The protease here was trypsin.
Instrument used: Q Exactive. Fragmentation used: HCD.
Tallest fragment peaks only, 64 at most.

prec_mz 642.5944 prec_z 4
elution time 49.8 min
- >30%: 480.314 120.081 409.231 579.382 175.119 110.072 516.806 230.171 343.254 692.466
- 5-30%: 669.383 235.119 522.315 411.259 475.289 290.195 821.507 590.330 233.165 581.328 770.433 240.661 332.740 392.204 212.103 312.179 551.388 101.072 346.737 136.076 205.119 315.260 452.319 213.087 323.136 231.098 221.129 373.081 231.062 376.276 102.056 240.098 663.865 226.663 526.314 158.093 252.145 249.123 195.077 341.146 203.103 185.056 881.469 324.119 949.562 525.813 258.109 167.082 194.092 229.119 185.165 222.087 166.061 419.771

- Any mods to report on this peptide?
  Yes. On the peptide: a TMT 6/10/11-plex tag on the N-terminus.

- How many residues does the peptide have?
  A total of 19 residues.

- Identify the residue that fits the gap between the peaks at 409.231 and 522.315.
  Between the peaks lies a gap of 113.084, matching leucine or isoleucine (L/I), for which the residue mass is 113.084.

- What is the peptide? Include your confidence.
  (tmt)-IHVIEQTEFIDDQTFLPHR
How sure: 0.99

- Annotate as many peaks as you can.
  Q immonium 101.072 | E immonium 102.056 | H immonium 110.072 | F immonium 120.081 | y1-NH3 158.093 | y1 175.119 | int TE-CO 203.103 | y3++ 205.119 | int TE-H2O 213.087 | int TF-CO 221.129 | int ID 229.119 | whole tag 230.171 | int DD 231.062 | int TE 231.098 | int PH 235.119 | int EQ-H2O 240.098 | b2++ 240.661 | int TF 249.123 | int EQ 258.109 | b3++ 290.195 | y2 312.179 | a1 315.260 | b1 343.254 | b4++ 346.737 | y3-NH3 392.204 | y3 409.231 | b5++ 411.259 | a2 452.319 | b6++ 475.289 | b2 480.314 | b7-H2O++ 516.806 | y4 522.315 | b7++ 525.813 | b7++ iso1 526.314 | a3 551.388 | b3 579.382 | b8-H2O++ 581.328 | b8++ 590.330 | b9++ 663.865 | y5 669.383 | b4 692.466 | y6 770.433 | b5 821.507 | y7-NH3 881.469 | b6 949.562